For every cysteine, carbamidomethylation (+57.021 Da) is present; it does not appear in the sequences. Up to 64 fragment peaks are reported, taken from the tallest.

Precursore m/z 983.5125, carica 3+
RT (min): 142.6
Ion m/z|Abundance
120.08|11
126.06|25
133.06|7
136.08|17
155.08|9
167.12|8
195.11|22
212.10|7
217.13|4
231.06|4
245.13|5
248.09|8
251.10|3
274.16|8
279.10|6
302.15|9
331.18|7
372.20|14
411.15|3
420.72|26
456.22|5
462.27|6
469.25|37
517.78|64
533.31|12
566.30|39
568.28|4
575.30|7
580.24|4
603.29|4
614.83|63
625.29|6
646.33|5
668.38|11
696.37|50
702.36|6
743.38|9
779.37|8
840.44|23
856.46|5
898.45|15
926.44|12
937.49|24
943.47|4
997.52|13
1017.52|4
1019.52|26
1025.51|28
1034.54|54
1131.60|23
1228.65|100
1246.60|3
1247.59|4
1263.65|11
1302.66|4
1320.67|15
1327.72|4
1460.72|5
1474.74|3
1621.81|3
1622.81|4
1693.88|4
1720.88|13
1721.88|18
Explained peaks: {"y12": 1228.65, "y10++": 517.78, "y12++": 614.83, "y10": 1034.54, "b7": 696.37, "y11++": 566.30, "y9++": 469.25, "b10": 1019.52, "y8++": 420.72, "y9": 937.49, "y8": 840.44, "y11": 1131.60, "PP internal": 195.11, "b17 iso1": 1721.88, "Y immonium": 136.08, "b13": 1320.67, "y7++": 372.20, "b17": 1720.88, "PPGPLA internal": 533.31, "F immonium": 120.08, "b12": 1263.65, "a7": 668.38, "PFG internal": 302.15, "PG internal": 155.08, "y7": 743.38, "PP-CO internal": 167.12, "GPG internal": 212.10, "PPGPL internal": 462.27, "PFGPG internal": 456.22, "y6": 646.33, "PF internal": 245.13, "y13": 1327.72, "b13-H2O": 1302.66, "PF-CO internal": 217.13, "PPQ(deam)PF internal": 568.28, "PFGPGF internal": 603.29, "b16 iso1": 1622.81, "y10-NH3": 1017.52, "b15": 1474.74, "b16": 1621.81}
Peptide: YPPGPLAPPQ(deam)PFGPGFVPPPPPPPYGPGR
Confidence: 90%
Next best: nothing close
Modified residues: deamidation on Q10
Elemental formula: C146H202N32O34
Mass error: +3.2 ppm
Intensity explained: 80%
Backbone bonds with an ion: 13 of 28
Protein match: Submaxillary gland androgen-regulated protein 3B (SMR3B, P02814)
Protein positions: 30-58
Taxon: Homo sapiens
Measured neutral mass: 2947.516 Da

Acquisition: This sample is of Homo sapiens origin. Dissociation method: HCD.